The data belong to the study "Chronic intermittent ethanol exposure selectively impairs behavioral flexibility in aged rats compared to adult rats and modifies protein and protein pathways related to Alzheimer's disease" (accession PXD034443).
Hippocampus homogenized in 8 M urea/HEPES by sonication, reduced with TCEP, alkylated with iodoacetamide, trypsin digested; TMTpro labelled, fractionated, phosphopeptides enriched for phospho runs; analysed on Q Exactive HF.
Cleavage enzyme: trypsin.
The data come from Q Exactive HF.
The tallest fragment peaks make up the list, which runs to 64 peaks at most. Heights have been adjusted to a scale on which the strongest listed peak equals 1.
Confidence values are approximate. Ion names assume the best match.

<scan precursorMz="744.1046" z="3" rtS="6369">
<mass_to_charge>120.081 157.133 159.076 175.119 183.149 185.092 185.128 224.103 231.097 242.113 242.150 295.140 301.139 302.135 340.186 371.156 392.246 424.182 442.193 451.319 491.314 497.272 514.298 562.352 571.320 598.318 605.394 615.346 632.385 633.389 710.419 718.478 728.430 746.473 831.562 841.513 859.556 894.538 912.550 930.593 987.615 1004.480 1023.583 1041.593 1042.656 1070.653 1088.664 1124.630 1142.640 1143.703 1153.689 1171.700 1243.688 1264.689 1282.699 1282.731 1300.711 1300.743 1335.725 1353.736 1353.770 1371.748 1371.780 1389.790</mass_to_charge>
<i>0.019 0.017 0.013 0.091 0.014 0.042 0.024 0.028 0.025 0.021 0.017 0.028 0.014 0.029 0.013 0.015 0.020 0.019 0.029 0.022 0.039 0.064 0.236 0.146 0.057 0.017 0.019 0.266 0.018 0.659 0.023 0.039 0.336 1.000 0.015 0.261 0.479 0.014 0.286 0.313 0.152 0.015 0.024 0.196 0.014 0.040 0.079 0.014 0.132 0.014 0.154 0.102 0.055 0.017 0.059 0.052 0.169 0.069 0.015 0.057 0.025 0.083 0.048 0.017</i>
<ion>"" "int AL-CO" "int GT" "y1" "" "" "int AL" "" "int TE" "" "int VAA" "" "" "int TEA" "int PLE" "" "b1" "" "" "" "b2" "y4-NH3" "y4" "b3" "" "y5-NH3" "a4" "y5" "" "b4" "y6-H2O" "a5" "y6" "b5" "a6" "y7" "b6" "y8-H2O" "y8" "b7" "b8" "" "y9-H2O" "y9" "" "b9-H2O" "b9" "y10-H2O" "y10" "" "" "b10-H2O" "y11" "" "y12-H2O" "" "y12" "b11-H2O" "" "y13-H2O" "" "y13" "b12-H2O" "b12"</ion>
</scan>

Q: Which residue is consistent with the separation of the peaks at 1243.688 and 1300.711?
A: Peak-to-peak difference 57.023; matches glycine (G), residue mass 57.021.

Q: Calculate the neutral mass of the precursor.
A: In daltons, 2229.292, from (m/z − 1.00728) × 3.

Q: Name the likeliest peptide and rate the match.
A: (+304.21)-SVAALLAGTTEAILTPLER [99%]

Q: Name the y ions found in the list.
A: y1, y4, y5, y6, y7, y8, y9, y10, y11, y12 and y13.

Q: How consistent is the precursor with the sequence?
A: Taking 744.1041 as the calculated m/z, the error equals +0.7 ppm.